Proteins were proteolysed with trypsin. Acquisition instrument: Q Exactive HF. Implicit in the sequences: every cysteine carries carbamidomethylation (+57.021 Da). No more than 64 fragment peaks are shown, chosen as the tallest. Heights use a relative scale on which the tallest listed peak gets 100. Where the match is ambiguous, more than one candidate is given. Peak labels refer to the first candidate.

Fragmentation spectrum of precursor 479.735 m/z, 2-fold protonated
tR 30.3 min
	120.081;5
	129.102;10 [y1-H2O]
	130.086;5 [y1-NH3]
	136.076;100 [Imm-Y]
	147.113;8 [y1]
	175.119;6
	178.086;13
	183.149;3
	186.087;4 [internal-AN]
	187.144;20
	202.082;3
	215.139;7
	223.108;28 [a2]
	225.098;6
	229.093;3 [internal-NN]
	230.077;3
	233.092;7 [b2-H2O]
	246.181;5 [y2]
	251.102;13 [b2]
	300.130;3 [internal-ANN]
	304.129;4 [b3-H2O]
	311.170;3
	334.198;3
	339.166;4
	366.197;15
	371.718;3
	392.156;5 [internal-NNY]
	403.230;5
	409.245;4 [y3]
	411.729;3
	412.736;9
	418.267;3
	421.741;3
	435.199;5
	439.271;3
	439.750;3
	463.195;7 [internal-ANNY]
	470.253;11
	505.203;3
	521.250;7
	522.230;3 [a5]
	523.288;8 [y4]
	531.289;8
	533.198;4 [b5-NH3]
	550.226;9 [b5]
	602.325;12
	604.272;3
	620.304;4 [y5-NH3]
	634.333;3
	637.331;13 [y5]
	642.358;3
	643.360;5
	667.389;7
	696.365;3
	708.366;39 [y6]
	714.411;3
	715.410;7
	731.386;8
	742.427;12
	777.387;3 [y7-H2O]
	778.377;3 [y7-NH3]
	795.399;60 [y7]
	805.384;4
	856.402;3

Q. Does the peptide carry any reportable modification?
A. No.

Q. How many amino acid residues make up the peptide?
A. A total of 8 residues.

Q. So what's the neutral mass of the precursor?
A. 957.455 Da [(m/z − 1.00728) × 2].

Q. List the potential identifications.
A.
* YSANNYVK, 0.99

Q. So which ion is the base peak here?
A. At m/z 136.076: Imm-Y, corresponding to the immonium ion of tyrosine.